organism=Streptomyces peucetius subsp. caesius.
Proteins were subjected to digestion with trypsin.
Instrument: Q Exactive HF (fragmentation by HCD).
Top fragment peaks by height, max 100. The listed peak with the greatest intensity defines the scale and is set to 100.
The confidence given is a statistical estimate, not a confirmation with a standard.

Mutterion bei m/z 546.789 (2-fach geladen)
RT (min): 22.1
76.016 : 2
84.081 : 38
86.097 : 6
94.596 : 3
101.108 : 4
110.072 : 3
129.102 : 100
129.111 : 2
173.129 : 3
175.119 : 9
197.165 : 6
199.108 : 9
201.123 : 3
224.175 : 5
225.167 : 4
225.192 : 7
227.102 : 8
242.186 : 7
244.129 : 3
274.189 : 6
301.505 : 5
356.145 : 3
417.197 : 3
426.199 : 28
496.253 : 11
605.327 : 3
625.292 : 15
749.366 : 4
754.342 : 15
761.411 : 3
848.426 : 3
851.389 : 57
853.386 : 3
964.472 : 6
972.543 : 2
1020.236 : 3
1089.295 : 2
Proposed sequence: KLPEEGYTR
Estimated probability: 0.99
Modified residues: none | Elemental formula: C48H77N13O16 | Bond coverage: 6 of 8 | Protein match: Menaquinone biosynthesis decarboxylase (OGH68_21035, A0ABY6IAH6) | Protein positions: 448-456 | Taxon: Streptomyces peucetius
Fragment annotation:
84.081: imm(K-NH3)
86.097: imm(L/I)
101.108: a(1)+
175.119: y(1)+
199.108: PE-CO internal
224.175: b(2)-H2O+
227.102: PE internal
242.186: b(2)+
356.145: PEE internal
417.197: y(7)-H2O++
426.199: y(7)++
496.253: y(4)+
625.292: y(5)+
754.342: y(6)+
851.389: y(7)+
964.472: y(8)+